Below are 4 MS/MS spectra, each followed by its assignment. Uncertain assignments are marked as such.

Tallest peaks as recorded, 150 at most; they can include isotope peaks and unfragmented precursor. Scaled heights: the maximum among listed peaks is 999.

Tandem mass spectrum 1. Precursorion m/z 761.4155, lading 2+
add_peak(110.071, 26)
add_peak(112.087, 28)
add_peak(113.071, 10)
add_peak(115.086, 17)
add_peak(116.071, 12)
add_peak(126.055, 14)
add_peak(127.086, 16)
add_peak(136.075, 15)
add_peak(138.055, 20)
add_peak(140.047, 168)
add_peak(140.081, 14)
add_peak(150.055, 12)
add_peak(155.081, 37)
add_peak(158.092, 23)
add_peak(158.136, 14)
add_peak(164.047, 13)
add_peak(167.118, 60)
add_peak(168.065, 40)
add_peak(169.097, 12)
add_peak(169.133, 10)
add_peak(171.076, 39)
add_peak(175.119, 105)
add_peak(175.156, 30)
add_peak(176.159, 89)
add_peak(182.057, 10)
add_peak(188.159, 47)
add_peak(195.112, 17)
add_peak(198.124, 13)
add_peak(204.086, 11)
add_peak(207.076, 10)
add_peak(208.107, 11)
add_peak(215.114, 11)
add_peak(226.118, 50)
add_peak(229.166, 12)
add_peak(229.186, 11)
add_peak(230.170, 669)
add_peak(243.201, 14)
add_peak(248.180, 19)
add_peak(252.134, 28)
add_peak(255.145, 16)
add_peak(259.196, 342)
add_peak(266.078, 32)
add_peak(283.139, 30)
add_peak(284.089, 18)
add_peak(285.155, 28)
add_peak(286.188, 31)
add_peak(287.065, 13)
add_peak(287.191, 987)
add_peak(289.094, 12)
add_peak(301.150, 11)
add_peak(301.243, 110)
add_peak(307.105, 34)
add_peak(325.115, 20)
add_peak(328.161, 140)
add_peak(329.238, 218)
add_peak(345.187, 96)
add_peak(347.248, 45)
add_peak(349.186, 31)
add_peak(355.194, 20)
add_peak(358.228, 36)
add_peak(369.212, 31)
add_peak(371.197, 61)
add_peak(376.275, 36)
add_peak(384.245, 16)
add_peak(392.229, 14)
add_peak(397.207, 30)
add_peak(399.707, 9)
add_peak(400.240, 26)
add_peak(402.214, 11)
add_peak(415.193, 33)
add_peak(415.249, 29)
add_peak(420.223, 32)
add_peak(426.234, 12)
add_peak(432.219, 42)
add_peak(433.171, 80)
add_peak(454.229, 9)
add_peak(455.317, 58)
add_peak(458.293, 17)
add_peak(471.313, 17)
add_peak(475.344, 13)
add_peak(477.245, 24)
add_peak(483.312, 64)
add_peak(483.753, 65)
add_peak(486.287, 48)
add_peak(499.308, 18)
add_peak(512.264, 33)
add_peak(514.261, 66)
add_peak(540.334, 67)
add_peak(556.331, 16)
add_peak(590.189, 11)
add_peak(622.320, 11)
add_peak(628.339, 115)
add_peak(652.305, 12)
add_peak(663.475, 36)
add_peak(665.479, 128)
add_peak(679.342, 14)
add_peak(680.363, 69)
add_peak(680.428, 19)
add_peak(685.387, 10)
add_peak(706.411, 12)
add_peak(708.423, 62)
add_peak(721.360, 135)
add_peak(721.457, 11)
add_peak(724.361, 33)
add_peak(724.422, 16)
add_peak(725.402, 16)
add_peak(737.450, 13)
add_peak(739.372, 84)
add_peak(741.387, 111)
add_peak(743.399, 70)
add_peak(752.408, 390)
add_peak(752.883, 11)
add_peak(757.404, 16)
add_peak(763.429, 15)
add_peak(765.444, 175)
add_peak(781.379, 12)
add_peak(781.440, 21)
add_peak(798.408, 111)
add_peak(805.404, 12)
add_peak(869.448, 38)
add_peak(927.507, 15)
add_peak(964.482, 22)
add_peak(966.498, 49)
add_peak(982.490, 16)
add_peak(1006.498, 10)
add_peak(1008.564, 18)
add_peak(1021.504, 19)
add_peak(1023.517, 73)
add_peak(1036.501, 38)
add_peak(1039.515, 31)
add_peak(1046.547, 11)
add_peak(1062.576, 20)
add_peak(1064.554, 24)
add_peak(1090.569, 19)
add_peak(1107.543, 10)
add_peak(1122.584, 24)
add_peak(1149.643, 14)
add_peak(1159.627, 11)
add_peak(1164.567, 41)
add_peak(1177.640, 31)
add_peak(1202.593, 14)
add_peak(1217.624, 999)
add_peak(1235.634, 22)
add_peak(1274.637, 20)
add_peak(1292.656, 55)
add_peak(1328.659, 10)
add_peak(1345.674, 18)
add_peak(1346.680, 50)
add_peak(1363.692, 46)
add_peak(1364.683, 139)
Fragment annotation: 112.087 = immonium R-NH3 | 158.092 = y(1)-NH3 | 175.119 = y(1) | 215.114 = y(2)-NH3 | 226.118 = internal GPA | 230.170 = whole tag | 259.196 = a(1) | 283.139 = internal GPAG | 287.191 = b(1) | 328.161 = y(3)-NH3 | 345.187 = y(3) | 371.197 = y(7)(2+) | 397.207 = internal P[Oxidation]P[Oxidation]GL | 399.707 = y(8)(2+) | 400.240 = b(2) | 454.229 = internal P[Oxidation]GLP[Oxidation]G | 471.313 = a(3) | 483.753 = y(10)(2+) | 499.308 = b(3) | 512.264 = y(11)(2+) | 556.331 = b(4) | 628.339 = y(6) | 706.411 = b(6)-H2O | 724.361 = y(7)-NH3 | 724.422 = b(6) | 741.387 = y(7) | 752.408 = prec-H2O(2+) | 763.429 = b(7)-H2O | 781.379 = y(8)-NH3 | 781.440 = b(7) | 798.408 = y(8) | 869.448 = y(9) | 966.498 = y(10) | 1006.498 = y(11)-NH3 | 1023.517 = y(11) | 1046.547 = b(10)-H2O | 1064.554 = b(10) | 1122.584 = y(12) | 1149.643 = a(11) | 1159.627 = b(11)-H2O | 1177.640 = b(11) | 1235.634 = y(13)
Candidates, best first: {"[TMT6plex]-GP[Oxidation]VGPAGP[Oxidation]P[Oxidation]GLP[Oxidation]GR": "likely"}
Precursor neutral mass: 1520.816 Da

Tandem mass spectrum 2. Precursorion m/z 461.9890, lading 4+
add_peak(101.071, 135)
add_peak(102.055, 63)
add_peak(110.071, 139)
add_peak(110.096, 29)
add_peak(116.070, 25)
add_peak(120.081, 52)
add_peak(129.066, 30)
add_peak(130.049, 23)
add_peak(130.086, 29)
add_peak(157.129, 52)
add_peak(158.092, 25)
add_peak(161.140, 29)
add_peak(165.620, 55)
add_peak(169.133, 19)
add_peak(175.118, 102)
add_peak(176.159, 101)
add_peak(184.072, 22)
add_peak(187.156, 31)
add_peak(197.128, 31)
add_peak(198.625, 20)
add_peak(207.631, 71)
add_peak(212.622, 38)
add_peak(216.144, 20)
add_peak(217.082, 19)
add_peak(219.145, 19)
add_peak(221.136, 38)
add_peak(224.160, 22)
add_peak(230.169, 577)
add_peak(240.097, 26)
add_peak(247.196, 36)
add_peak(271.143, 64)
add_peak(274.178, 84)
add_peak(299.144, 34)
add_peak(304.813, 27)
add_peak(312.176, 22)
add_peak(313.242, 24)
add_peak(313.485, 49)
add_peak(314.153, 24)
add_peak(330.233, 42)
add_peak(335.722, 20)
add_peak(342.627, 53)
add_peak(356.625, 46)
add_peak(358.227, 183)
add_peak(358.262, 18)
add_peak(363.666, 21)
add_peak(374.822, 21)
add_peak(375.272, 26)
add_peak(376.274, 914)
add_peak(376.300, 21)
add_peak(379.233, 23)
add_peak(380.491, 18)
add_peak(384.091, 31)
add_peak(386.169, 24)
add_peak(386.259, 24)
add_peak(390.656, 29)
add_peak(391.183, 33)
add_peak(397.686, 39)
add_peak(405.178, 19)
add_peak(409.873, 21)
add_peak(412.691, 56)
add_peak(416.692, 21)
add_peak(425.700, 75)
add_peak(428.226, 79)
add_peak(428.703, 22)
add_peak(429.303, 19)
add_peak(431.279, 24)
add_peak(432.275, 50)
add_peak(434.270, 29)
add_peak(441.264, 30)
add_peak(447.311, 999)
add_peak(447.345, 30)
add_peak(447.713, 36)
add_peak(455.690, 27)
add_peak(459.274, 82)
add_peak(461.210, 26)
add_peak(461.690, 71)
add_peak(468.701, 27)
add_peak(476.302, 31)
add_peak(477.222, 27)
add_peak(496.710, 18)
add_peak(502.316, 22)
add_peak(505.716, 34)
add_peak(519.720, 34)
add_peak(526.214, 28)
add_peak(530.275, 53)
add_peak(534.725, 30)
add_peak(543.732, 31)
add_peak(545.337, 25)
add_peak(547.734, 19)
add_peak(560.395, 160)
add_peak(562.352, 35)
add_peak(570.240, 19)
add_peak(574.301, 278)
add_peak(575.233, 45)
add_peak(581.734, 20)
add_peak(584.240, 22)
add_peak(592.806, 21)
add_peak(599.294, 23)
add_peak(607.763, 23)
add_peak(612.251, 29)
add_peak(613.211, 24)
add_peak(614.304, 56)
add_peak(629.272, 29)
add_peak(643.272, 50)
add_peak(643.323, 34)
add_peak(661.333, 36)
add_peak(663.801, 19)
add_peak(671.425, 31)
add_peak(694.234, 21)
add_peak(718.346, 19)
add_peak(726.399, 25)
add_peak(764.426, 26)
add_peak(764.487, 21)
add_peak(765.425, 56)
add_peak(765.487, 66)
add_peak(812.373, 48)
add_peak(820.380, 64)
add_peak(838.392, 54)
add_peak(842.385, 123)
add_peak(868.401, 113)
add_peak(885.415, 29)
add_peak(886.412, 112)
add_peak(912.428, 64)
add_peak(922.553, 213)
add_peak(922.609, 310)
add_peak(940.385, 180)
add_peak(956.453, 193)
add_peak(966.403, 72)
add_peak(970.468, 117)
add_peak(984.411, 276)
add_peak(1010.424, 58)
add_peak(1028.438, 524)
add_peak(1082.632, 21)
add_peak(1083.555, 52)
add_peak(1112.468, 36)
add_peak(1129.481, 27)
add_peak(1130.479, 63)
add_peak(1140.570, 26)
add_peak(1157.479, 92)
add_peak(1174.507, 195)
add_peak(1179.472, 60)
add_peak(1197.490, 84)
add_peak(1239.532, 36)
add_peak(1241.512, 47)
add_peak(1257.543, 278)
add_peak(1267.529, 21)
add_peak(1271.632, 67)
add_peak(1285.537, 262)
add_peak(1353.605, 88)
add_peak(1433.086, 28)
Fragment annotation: 101.071 = immonium Q | 102.055 = immonium E | 224.160 = y(2)(2+) | 230.169 = whole tag | 330.233 = a(1) | 358.227 = b(1) | 358.262 = y(1)-H2O | 376.274 = y(1) | 429.303 = y(2)-H2O | 431.279 = a(2) | 441.264 = b(2)-H2O | 447.311 = y(2) | 459.274 = b(2) | 477.222 = y(6)-NH3(2+) | 560.395 = y(3) | 574.301 = b(3) | 592.806 = y(8)(2+) | 643.323 = b(4)-H2O | 661.333 = b(4) | 671.425 = y(4)-NH3 | 970.468 = y(6) | 1010.424 = b(7)-H2O | 1028.438 = b(7) | 1083.555 = y(7) | 1129.481 = a(8) | 1157.479 = b(8) | 1257.543 = a(9) | 1267.529 = b(9)-H2O | 1271.632 = y(9) | 1285.537 = b(9)
Candidates, best first: {"[TMT6plex]-QTDSTLDEQLAK[TMT6plex] + a calcium ion in place of two protons (+37.947 Da) (site open)": "very likely"}
Precursor neutral mass: 1843.927 Da

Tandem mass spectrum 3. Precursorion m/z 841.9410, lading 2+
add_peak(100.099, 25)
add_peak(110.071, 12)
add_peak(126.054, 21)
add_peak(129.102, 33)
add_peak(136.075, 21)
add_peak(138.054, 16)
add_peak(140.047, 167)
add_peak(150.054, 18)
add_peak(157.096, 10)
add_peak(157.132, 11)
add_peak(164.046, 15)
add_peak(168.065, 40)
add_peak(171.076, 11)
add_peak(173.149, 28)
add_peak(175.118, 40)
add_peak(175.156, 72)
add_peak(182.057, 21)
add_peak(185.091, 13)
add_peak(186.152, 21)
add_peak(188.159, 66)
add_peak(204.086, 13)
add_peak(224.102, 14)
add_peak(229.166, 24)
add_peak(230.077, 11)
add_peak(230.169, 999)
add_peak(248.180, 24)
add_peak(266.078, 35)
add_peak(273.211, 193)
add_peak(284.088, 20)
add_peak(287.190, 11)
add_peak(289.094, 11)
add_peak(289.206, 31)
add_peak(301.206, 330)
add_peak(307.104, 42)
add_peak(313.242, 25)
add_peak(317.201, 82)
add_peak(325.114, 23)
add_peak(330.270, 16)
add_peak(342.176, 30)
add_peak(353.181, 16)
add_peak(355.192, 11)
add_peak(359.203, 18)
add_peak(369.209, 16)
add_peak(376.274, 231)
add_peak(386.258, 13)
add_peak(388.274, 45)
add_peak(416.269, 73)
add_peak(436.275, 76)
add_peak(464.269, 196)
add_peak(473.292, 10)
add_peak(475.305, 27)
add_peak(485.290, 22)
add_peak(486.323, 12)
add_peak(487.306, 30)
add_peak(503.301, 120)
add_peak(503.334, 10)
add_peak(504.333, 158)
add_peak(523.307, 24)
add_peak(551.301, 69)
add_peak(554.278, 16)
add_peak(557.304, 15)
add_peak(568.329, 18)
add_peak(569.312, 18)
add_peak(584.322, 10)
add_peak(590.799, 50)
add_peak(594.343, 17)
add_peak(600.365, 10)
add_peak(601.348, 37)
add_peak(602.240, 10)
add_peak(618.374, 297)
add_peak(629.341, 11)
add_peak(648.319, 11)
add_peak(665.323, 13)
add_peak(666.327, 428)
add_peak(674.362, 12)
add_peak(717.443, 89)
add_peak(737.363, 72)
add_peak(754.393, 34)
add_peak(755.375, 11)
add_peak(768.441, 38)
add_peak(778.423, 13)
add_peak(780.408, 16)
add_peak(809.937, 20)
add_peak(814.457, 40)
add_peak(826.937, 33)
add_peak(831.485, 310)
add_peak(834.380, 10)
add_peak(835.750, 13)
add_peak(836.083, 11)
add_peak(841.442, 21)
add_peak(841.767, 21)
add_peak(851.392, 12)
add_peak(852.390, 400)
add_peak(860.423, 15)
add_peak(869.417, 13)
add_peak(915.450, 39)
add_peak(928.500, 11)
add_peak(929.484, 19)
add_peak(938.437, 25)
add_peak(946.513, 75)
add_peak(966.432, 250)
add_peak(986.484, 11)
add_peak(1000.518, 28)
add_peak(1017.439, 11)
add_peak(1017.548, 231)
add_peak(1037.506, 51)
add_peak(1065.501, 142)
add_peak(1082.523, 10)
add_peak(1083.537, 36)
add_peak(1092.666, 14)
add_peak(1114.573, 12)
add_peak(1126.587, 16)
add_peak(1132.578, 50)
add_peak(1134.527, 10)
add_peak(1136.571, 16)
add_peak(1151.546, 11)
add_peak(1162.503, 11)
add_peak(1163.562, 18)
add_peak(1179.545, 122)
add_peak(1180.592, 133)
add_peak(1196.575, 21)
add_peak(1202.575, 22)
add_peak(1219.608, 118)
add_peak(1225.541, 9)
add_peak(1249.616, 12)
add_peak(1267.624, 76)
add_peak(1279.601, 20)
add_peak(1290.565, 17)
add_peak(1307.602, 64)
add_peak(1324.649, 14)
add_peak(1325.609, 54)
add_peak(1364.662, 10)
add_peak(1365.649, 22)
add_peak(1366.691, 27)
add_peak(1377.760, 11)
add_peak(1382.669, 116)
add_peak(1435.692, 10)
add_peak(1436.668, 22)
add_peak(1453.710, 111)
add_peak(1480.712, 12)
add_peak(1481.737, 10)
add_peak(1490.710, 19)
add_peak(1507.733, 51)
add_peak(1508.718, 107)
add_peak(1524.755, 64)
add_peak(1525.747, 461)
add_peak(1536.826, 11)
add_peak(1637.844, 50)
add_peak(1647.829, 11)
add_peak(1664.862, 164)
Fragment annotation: 175.118 = y(1) | 230.169 = whole tag | 289.206 = a(1) | 317.201 = b(1) | 342.176 = y(3)-NH3 | 359.203 = y(3) | 388.274 = a(2) | 416.269 = b(2) | 475.305 = a(3) | 485.290 = b(3)-H2O | 503.301 = b(3) | 557.304 = y(5) | 590.799 = y(12)(2+) | 768.441 = b(6) | 915.450 = y(9) | 986.484 = y(10) | 1083.537 = y(11) | 1126.587 = b(10) | 1163.562 = y(12)-NH3 | 1180.592 = y(12) | 1249.616 = y(13)-H2O | 1267.624 = y(13) | 1366.691 = y(14)
Candidates, best first: {"[TMT6plex]-SVSPPAPSSSPTPSR": "likely"}
Precursor neutral mass: 1681.867 Da

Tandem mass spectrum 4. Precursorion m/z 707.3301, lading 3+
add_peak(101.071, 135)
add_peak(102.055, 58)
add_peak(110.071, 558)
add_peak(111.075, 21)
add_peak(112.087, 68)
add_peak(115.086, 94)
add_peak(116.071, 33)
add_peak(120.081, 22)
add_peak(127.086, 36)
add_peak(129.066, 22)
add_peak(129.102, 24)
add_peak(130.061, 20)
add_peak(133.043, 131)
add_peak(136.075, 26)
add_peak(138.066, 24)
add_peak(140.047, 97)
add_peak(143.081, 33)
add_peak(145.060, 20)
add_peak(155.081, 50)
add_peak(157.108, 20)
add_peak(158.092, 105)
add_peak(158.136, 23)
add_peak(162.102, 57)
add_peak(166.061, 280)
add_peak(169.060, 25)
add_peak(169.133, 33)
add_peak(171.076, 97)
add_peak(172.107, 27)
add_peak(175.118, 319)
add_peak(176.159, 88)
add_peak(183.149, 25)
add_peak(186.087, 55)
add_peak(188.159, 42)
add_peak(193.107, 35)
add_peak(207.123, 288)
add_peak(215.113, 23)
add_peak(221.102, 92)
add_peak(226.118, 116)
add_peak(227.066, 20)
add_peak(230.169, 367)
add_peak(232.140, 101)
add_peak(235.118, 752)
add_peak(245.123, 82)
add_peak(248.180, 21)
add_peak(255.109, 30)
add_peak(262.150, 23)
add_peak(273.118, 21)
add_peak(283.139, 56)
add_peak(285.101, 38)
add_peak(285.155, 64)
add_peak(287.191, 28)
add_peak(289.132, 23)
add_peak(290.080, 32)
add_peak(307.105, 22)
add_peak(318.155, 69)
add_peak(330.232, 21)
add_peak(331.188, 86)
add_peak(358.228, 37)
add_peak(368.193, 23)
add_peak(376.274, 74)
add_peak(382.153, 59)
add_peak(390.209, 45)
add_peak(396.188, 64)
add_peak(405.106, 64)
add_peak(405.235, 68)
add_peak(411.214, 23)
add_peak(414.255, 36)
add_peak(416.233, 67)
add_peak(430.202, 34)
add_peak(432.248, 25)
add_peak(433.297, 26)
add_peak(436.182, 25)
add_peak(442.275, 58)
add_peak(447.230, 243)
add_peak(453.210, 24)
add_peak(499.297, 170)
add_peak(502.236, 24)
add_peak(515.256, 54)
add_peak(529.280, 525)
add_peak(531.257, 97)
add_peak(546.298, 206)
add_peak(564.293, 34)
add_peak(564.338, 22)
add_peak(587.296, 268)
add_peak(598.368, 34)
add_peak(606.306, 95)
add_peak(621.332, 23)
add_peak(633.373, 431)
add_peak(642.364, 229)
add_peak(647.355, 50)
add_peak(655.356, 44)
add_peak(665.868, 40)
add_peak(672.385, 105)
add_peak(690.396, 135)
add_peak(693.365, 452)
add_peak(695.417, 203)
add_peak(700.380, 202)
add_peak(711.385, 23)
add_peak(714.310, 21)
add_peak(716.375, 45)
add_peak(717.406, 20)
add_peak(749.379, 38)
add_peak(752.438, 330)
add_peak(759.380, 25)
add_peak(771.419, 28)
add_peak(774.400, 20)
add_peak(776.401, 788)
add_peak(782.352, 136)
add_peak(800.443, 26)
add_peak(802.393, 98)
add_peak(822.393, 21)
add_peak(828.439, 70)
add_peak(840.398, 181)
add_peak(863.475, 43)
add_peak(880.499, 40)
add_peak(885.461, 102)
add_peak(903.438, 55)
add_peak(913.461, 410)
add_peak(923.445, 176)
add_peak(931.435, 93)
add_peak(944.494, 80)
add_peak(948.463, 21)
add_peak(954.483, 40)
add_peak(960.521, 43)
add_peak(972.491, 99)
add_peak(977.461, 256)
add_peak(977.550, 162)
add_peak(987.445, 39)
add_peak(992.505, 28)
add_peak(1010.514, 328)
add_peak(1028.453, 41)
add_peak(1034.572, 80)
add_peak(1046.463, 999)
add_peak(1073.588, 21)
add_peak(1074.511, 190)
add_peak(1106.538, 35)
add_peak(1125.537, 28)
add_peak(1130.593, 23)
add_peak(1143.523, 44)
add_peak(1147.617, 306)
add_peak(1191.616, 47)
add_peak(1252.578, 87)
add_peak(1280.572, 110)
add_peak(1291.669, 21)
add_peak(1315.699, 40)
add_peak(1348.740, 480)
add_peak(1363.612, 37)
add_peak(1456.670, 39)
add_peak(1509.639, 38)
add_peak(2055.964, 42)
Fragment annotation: 102.055 = immonium E | 110.071 = immonium H | 111.075 = immonium H+i | 112.087 = immonium R-NH3 | 120.081 = immonium F | 133.043 = immonium C(cam) | 157.108 = y(1)-H2O | 158.092 = y(1)-NH3 | 175.118 = y(1) | 186.087 = internal GGA | 215.113 = y(5)-H2O(2+) | 230.169 = whole tag | 245.123 = y(2)-NH3 | 262.150 = y(2) | 273.118 = internal GGAS | 285.155 = internal VGGA | 382.153 = internal PHM[Oxidation] | 390.209 = y(4) | 405.106 = internal C[Carbamidomethyl]ED | 414.255 = b(2) | 430.202 = y(5)-NH3 | 447.230 = y(5) | 529.280 = b(3) | 546.298 = y(6) | 642.364 = b(4) | 693.365 = y(7) | 714.310 = b(10)(2+) | 774.400 = a(5) | 776.401 = y(8)-CH4SO | 802.393 = b(5) | 822.393 = y(8)-H2O | 840.398 = y(8) | 903.438 = a(6) | 913.461 = y(9)-CH4SO | 931.435 = b(6) | 977.461 = y(9) | 1010.514 = y(10)-CH4SO | 1028.453 = b(7)-H2O | 1046.463 = b(7) | 1074.511 = y(10) | 1125.537 = y(11)-CH4SO | 1143.523 = b(8) | 1252.578 = a(9) | 1280.572 = b(9) | 1363.612 = b(10)-CH4SO
Candidates, best first: {"[TMT6plex]-PSDIC[Carbamidomethyl]EDPHM[Oxidation]FVGGASR": "near certain"}
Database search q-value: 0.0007
Precursor neutral mass: 2118.968 Da

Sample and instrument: The material is from Nematostella vectensis. Cleavage enzyme: trypsin. Data were collected on Q Exactive.